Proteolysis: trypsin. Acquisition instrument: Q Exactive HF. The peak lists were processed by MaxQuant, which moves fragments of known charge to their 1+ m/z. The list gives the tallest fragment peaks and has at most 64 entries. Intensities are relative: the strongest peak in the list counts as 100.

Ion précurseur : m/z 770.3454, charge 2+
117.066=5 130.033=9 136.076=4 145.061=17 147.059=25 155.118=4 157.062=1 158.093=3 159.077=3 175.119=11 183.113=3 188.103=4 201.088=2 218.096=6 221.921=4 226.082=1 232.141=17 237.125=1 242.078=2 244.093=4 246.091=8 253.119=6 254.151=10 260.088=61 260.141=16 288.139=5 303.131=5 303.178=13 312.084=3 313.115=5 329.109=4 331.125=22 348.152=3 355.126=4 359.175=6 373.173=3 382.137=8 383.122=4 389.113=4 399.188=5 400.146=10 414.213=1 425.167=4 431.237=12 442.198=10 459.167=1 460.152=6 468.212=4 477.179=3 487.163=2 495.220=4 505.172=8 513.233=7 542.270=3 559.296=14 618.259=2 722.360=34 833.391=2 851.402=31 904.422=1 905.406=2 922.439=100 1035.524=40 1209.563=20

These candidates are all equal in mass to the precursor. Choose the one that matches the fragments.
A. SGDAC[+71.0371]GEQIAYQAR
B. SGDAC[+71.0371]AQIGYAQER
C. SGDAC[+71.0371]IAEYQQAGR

C: SGDAC[+71.0371]IAEYQQAGR. Looking at matched b and y ions, we get 7 for A, 7 for B and 15 for C.

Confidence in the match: 0.90
Fragment assignments:
mz,ion
117.066,a(2)
136.076,immonium Y
145.061,b(2)
158.093,y(1)-17
175.119,y(1)
201.088,int AE
218.096,int AC[+71.0371]-28
232.141,y(2)
242.078,b(3)-18
244.093,int GDA
246.091,int AC[+71.0371]
260.088,b(3)
260.141,int C[+71.0371]I-28
288.139,int C[+71.0371]I
303.131,a(4)
303.178,y(3)
313.115,b(4)-18
331.125,b(4)
359.175,int AC[+71.0371]I
414.213,y(4)-17
431.237,y(4)
477.179,a(5)
487.163,b(5)-18
505.172,b(5)
542.270,y(5)-17
559.296,y(5)
618.259,b(6)
722.360,y(6)
833.391,y(7)-18
851.402,y(7)
904.422,y(8)-18
905.406,y(8)-17
922.439,y(8)
1035.524,y(9)
1209.563,y(10)